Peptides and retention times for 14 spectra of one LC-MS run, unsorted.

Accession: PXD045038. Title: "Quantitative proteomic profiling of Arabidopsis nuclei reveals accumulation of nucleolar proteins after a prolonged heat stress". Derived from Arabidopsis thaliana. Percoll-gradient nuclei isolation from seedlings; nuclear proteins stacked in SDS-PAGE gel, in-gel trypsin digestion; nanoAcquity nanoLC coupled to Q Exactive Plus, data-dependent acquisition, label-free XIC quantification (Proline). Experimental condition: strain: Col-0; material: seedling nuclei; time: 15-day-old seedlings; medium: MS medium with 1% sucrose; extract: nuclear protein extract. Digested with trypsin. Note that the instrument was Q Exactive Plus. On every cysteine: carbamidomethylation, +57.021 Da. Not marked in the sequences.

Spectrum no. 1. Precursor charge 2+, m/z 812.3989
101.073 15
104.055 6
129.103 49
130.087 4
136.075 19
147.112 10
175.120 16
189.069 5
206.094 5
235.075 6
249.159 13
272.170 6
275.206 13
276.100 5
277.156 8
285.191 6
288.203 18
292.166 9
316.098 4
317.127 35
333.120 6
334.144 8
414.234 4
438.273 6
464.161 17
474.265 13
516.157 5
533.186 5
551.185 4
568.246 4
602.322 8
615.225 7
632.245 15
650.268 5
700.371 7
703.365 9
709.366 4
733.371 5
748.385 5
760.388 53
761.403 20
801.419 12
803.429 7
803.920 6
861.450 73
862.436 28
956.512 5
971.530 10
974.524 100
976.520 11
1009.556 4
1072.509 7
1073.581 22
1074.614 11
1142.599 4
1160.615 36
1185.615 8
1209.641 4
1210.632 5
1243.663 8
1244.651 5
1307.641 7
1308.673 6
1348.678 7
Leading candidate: MGQM(ox)SVLTGTQGEIR, high, 98%
Peak assignments: immonium M 104.055, y1 175.120, b2 189.069, M(ox)S internal 235.075, QM(ox) internal 276.100, y2 288.203, b3 317.127, GQM(ox) internal 333.120, M(ox)SV internal 334.144, b4 464.161, y4 474.265, b5-H2O 533.186, b5 551.185, y5 602.322, b6-H2O 632.245, b6 650.268, y6 703.365, y13-H2O++ 709.366, y7 760.388, y8 861.450, y9-H2O 956.512, y9 974.524, y10 1073.581, y11-H2O 1142.599, y11 1160.615, y12-CH4SO 1243.663, y12 1307.641
Probably co-isolated: KGVEAESIEELYKK (2+, m/z 811.94): y1 147.112, y2 275.206, b3 285.191, b4 414.234, y8 1009.556, b10 1072.509
Recorded at 23.7 min

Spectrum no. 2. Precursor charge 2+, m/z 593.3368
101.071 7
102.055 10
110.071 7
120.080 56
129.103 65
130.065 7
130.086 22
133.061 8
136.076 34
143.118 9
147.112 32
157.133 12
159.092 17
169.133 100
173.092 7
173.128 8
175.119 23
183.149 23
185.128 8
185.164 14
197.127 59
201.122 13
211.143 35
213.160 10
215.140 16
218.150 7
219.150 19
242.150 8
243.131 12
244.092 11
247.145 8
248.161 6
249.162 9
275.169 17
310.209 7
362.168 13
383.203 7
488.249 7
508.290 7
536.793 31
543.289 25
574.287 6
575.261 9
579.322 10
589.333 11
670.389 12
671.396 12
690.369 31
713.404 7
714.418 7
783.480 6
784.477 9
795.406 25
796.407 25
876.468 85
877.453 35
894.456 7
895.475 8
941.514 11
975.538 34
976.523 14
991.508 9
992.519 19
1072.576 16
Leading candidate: IPVWTNSIGAK, high, 99%
Peak assignments: y1-H2O 129.103, y1-NH3 130.086, y1 147.112, immonium W 159.092, a2 183.149, y2-NH3 201.122, b2 211.143, y2 218.150, IGA internal 242.150, y3 275.169, b3 310.209, y10++ 536.793, b5-H2O 579.322, y6 589.333, y7 690.369, y8 876.468, b8-NH3 894.456, y9 975.538, y10 1072.576
Recorded at 32.9 min

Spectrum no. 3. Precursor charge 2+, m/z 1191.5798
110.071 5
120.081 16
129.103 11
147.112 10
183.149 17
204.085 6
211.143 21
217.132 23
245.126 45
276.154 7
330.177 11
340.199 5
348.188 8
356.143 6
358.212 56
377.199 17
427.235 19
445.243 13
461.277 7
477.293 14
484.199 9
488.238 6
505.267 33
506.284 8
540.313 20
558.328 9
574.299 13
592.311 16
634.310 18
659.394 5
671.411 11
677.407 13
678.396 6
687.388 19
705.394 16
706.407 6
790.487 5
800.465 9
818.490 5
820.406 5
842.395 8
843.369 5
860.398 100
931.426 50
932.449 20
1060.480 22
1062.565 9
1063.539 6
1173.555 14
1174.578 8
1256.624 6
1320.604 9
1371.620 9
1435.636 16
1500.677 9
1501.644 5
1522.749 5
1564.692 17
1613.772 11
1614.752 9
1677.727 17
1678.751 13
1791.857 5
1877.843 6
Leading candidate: FPIFSILEDM(ox)LEAPEEQTEK, high, 99%
Peak assignments: immonium F 120.081, y1-H2O 129.103, y1 147.112, PI-CO internal 183.149, PI internal 211.143, a2 217.132, b2 245.126, y2 276.154, IFS-H2O internal 330.177, b3-H2O 340.199, IFS internal 348.188, PEE internal 356.143, b3 358.212, y3 377.199, PIFS internal 445.243, IFSI internal 461.277, PEEQ internal 484.199, y4-NH3 488.238, y4 505.267, PIFSI internal 558.328, b5-H2O 574.299, b5 592.311, y5 634.310, PIFSIL internal 671.411, b6-H2O 687.388, b6 705.394, a7 790.487, b7-H2O 800.465, b7 818.490, y7-H2O 842.395, y7-NH3 843.369, y7 860.398, y8 931.426, y9 1060.480, b9 1062.565, y10 1173.555, y11 1320.604, y12-CH4SO 1371.620, y12 1435.636, b13 1522.749, y13 1564.692, y14 1677.727, y16 1877.843
Recorded at 69.0 min

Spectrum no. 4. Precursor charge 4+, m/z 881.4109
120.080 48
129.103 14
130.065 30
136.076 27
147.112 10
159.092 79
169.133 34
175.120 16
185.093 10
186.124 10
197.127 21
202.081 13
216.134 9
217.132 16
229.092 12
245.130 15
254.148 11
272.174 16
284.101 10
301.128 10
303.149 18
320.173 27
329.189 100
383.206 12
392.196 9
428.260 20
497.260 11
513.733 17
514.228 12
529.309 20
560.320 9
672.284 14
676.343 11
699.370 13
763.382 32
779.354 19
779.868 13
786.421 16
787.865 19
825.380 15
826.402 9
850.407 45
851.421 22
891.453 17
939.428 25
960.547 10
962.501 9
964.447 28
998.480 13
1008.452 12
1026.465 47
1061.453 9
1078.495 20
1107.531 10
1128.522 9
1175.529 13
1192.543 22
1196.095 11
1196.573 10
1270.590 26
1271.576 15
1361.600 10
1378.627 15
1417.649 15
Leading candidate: YRPASSYNSPFFTTNSGAPVWNNNSSM(ox)TVGPR, high, 99%
Peak assignments: immonium F 120.080, immonium Y 136.076, immonium W 159.092, PV-CO internal 169.133, y1 175.120, SP internal 185.093, PV internal 197.127, NS internal 202.081, PF-CO internal 217.132, NN internal 229.092, PF internal 245.130, VGP internal 254.148, y2 272.174, WN internal 301.128, b2-NH3 303.149, b2 320.173, y3 329.189, PVW internal 383.206, PFF internal 392.196, y4 428.260, b9++ 513.733, y5 529.309, y6 676.343, y7 763.382, y14-NH3++ 779.354, y14++ 787.865, b7 825.380, y8 850.407, b8 939.428, y9 964.447, b9-H2O 1008.452, b9 1026.465, y10-NH3 1061.453, y10 1078.495, y11-NH3 1175.529, y11 1192.543, b11 1270.590, b23-NH3++ 1271.576, y12-NH3 1361.600, y12 1378.627, b12 1417.649
Recorded at 41.2 min

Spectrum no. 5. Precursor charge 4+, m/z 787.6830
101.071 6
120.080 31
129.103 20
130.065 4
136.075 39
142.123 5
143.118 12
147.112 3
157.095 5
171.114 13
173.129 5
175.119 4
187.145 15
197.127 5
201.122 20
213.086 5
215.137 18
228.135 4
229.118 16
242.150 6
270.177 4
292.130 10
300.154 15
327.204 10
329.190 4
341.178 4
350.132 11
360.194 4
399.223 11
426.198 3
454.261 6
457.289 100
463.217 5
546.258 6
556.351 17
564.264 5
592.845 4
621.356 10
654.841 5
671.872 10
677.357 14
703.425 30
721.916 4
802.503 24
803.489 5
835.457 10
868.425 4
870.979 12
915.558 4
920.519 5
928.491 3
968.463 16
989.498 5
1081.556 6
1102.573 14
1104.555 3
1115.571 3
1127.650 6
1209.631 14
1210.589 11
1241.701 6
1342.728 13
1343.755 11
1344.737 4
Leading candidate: ITYADLYQLAGVVAVEVTGGPDIVFVPGRK, high, 99%
Peak assignments: immonium Q 101.071, immonium F 120.080, y1-H2O 129.103, immonium Y 136.075, VA-CO internal 143.118, y1 147.112, GV internal 157.095, VA internal 171.114, VT-CO internal 173.129, a2 187.145, b2-H2O 197.127, VT internal 201.122, PD internal 213.086, b2 215.137, AGV internal 228.135, DL internal 229.118, QL internal 242.150, YQ internal 292.130, ADL internal 300.154, AGVV internal 327.204, YAD internal 350.132, b3-H2O 360.194, VAVE internal 399.223, y4 457.289, YADL internal 463.217, b5-H2O 546.258, y5 556.351, b5 564.264, y11++ 592.845, y12++ 621.356, y13++ 671.872, b6 677.357, y6 703.425, y7 802.503, y16++ 835.457, y17++ 870.979, y18++ 920.519, b8 968.463, b9 1081.556, y10 1127.650, b11 1209.631, y12 1241.701, y13 1342.728
Recorded at 83.1 min

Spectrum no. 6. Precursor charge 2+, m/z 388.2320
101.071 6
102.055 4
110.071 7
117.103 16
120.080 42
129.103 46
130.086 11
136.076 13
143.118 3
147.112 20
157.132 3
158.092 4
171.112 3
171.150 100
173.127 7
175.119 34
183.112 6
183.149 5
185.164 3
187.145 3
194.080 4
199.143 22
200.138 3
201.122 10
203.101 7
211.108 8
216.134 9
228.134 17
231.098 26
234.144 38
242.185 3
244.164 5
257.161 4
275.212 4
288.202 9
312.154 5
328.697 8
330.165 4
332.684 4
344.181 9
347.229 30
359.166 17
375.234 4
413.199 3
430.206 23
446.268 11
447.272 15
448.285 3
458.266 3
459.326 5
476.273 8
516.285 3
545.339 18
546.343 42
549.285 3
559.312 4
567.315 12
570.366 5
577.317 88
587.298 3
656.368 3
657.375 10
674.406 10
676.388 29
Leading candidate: VVTELSK, high, 99%
Peak assignments: immonium E 102.055, y1-H2O 129.103, y1-NH3 130.086, y1 147.112, a2 171.150, VT-CO internal 173.127, VT-H2O internal 183.112, b2 199.143, VT internal 201.122, TE-CO internal 203.101, y2-H2O 216.134, TE internal 231.098, y2 234.144, VTE-H2O internal 312.154, VTE internal 330.165, TEL internal 344.181, y3 347.229, y4 476.273, y5-H2O 559.312, y5 577.317, y6 676.388
Recorded at 13.3 min

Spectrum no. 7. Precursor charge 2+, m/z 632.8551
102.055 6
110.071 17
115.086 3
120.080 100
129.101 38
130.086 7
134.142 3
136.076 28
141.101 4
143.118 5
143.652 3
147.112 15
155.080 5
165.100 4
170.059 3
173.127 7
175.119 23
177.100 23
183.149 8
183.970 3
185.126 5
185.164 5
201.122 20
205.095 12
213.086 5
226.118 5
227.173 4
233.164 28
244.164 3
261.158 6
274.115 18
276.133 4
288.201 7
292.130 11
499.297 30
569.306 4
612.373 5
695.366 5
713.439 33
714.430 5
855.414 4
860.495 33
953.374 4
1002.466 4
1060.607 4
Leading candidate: GFSLFTLPQVR, high, 99%
Peak assignments: immonium F 120.080, SL-CO internal 173.127, y1 175.119, a2 177.100, SL internal 201.122, b2 205.095, PQ internal 226.118, LF-CO internal 233.164, LF internal 261.158, b3-H2O 274.115, b3 292.130, y4 499.297, y5 612.373, y6 713.439, y7 860.495, y9 1060.607
Recorded at 57.7 min

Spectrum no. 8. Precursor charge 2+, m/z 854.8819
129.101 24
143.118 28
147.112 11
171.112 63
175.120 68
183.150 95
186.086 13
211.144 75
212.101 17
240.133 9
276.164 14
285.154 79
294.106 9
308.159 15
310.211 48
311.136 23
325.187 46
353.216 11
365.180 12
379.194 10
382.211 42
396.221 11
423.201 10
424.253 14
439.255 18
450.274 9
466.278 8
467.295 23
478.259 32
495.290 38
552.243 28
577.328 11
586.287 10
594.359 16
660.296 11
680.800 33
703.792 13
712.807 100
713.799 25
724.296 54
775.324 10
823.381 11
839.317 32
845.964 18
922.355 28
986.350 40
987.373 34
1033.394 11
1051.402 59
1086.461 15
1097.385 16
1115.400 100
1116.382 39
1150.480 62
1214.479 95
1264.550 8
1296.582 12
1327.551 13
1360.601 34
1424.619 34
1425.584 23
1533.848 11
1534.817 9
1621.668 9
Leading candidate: VANPIVEM(ox)DGDEM(ox)TR, high, 99%
Peak assignments: a2 143.118, b2 171.112, y1 175.120, PI-CO internal 183.150, AN internal 186.086, PI internal 211.144, NP internal 212.101, y2 276.164, b3 285.154, PIV internal 310.211, NPI internal 325.187, b4-NH3 365.180, b4 382.211, ANPI internal 396.221, y3 423.201, NPIV internal 424.253, PIVE internal 439.255, a5 467.295, b5-NH3 478.259, b5 495.290, y4 552.243, b6-NH3 577.328, PIVEM(ox) internal 586.287, b6 594.359, y6-CH4SO 660.296, y12-CH4SO++ 680.800, y12-H2O++ 703.792, y12++ 712.807, y6 724.296, y7-CH4SO 775.324, y7 839.317, y8-CH4SO 922.355, y8 986.350, y9-CH4SO 1051.402, y9-H2O 1097.385, y9 1115.400, y10 1214.479, y11 1327.551, y12-CH4SO 1360.601, y12 1424.619
Recorded at 19.4 min

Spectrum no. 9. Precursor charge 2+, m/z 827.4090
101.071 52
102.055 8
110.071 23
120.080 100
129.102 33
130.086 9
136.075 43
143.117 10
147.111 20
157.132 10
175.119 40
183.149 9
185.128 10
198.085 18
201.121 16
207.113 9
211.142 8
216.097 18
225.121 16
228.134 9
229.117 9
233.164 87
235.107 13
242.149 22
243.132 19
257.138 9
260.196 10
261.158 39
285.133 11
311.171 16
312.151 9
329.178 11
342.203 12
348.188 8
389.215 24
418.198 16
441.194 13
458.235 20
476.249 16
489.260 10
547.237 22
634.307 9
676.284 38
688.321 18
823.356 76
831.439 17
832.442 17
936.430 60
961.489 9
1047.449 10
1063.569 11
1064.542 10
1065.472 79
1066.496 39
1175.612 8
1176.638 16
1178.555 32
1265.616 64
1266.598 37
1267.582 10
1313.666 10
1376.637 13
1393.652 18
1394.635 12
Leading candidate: FLQSLELFEENER, high, 99%
Peak assignments: immonium Q 101.071, immonium E 102.055, immonium F 120.080, y1 175.119, QS-H2O internal 198.085, SL internal 201.121, QS internal 216.097, LE-H2O internal 225.121, a2 233.164, LQ internal 242.149, LE internal 243.132, b2 261.158, LQS-H2O internal 311.171, LQS internal 329.178, b3 389.215, y3 418.198, b4-H2O 458.235, b4 476.249, y4 547.237, y5 676.284, y11-H2O++ 688.321, y6 823.356, b7 831.439, b7 13C 832.442, y7 936.430, b8-NH3 961.489, y8-H2O 1047.449, y8 1065.472, y9 1178.555, y10 1265.616, y11-NH3 1376.637, y11 1393.652
Recorded at 50.0 min

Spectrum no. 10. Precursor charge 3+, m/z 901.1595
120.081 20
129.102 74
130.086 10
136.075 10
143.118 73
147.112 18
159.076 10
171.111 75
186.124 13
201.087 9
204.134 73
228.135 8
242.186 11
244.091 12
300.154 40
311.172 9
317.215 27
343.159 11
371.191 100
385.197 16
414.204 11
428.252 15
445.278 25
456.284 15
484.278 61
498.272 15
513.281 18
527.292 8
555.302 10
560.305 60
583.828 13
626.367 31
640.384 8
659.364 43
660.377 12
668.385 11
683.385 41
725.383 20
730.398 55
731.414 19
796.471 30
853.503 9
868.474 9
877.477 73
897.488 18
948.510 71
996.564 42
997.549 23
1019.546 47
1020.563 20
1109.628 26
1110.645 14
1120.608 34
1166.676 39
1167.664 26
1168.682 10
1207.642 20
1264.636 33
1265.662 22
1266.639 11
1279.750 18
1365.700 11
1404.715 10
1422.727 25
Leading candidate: AVEAIKPGMVLGLGTGSTAAFAVDQIGK, high, 99%
Peak assignments: immonium F 120.081, y1-H2O 129.102, y1-NH3 130.086, a2 143.118, y1 147.112, GT internal 159.076, b2 171.111, y2-H2O 186.124, EA internal 201.087, y2 204.134, GLG internal 228.135, IK internal 242.186, DQ internal 244.091, b3 300.154, y3 317.215, VDQ internal 343.159, b4 371.191, y4-NH3 428.252, y4 445.278, a5 456.284, b5 484.278, PGMVL internal 498.272, y5 560.305, b12++ 583.828, b13++ 640.384, y6 659.364, b14-NH3++ 660.377, y7 730.398, b19-H2O++ 868.474, y8 877.477, b9 897.488, y9 948.510, b10 996.564, y10 1019.546, b11 1109.628, y11 1120.608, b12 1166.676, y12 1207.642, y13 1264.636, b13 1279.750, y14 1365.700, y15-H2O 1404.715, y15 1422.727
Recorded at 55.2 min

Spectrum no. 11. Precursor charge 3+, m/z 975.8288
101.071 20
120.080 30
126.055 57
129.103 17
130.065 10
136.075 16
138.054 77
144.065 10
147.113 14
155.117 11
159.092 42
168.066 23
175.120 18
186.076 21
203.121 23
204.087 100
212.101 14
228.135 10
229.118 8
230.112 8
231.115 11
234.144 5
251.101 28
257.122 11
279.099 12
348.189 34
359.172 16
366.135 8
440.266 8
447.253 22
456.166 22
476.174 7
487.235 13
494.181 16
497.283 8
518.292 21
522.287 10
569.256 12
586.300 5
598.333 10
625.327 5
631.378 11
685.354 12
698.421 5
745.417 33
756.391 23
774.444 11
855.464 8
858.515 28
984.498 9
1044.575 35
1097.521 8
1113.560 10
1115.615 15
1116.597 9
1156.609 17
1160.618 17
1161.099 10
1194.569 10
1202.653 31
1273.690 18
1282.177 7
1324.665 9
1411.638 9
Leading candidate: VMQQIDEDHTLTQLASAWLNLAVGGSK, high, 99%
Peak assignments: immonium Q 101.071, y1-H2O 129.103, y1 147.113, immonium W 159.092, a2 203.121, ASA-H2O internal 212.101, AVG internal 228.135, ASA internal 230.112, b2 231.115, y2 234.144, y4 348.189, b3 359.172, y5 447.253, b4 487.235, y6 518.292, y7 631.378, y8 745.417, y9 858.515, y10 1044.575, y11 1115.615, y12 1202.653, y13 1273.690, b12 1411.638
Recorded at 75.5 min

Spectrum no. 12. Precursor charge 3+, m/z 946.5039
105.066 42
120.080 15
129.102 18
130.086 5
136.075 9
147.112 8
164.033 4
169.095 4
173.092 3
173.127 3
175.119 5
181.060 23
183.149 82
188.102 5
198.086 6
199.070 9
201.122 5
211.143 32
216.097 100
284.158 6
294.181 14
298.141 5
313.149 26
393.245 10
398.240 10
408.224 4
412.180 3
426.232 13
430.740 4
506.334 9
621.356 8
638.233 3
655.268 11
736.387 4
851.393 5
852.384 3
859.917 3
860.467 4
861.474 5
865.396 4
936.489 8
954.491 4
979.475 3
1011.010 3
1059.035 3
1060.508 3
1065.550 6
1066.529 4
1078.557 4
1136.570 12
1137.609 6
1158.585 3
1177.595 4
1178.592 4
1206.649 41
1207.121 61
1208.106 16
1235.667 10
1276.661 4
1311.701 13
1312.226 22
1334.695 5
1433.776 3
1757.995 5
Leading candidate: SQPIPAENNEPVKVVVAESLDDIVFK, high, 99%
Peak assignments: immonium F 120.080, y1-H2O 129.102, y1-NH3 130.086, y1 147.112, PA internal 169.095, SL-CO internal 173.127, PI-CO internal 183.149, a2 188.102, b2-H2O 198.086, b2-NH3 199.070, SL internal 201.122, PI internal 211.143, b2 216.097, y2 294.181, b3 313.149, y3 393.245, a4 398.240, b4-H2O 408.224, PAEN internal 412.180, b4 426.232, y4 506.334, y5 621.356, PAENNE internal 655.268, y6 736.387, y8 936.489, y9 1065.550, y10 1136.570, y22++ 1206.649, y11 1235.667, y24++ 1311.701, y12 1334.695, y13 1433.776, y16 1757.995
Recorded at 59.9 min

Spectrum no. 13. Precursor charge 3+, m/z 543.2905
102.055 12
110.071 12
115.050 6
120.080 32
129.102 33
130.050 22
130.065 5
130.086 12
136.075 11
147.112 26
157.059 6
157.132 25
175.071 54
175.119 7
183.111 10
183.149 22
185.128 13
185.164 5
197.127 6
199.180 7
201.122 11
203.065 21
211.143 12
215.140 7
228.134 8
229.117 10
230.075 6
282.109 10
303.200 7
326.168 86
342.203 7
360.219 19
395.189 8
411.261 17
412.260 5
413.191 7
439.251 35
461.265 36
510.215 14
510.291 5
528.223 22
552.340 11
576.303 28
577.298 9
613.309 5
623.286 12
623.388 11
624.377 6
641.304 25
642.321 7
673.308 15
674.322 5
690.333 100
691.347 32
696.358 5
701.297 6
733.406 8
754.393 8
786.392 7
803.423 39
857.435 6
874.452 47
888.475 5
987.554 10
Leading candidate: DSPLDIIAINDTGGVK, high, 99%
Peak assignments: GG internal 115.050, y1-H2O 129.102, y1-NH3 130.086, y1 147.112, IA-CO internal 157.132, a2 175.071, PL-CO internal 183.149, IA internal 185.128, LD-CO internal 201.122, b2 203.065, PL internal 211.143, IN internal 228.134, LD internal 229.117, ND internal 230.075, b3-H2O 282.109, y3 303.200, PLD internal 326.168, y4 360.219, b4-H2O 395.189, PLDI internal 439.251, y5 461.265, b5-H2O 510.215, b5 528.223, y6 576.303, b6 641.304, y7-NH3 673.308, y7 690.333, b7 754.393, y8-NH3 786.392, y8 803.423, y9-NH3 857.435, y9 874.452, y10 987.554
Recorded at 51.1 min

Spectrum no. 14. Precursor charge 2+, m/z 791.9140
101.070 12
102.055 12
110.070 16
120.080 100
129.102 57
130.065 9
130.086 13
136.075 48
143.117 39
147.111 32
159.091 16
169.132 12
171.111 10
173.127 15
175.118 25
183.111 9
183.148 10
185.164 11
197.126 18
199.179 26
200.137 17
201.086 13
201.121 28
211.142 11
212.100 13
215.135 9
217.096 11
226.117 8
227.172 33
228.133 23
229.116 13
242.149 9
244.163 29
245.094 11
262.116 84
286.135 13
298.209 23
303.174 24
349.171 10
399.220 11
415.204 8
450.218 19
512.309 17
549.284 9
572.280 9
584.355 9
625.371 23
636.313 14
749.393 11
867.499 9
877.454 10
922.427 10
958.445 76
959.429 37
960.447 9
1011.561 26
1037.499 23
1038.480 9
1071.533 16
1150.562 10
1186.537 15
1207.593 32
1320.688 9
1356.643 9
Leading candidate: LLAVDIPMASGPDQR, high, 99%
Peak assignments: immonium Q 101.070, y1 175.118, a2 199.179, b2 227.172, b3 298.209, y2 303.174, LAVD internal 399.220, b5 512.309, y5 572.280, y9 958.445, b10 1011.561, y10 1071.533, y11 1186.537, y13 1356.643
Recorded at 44.4 min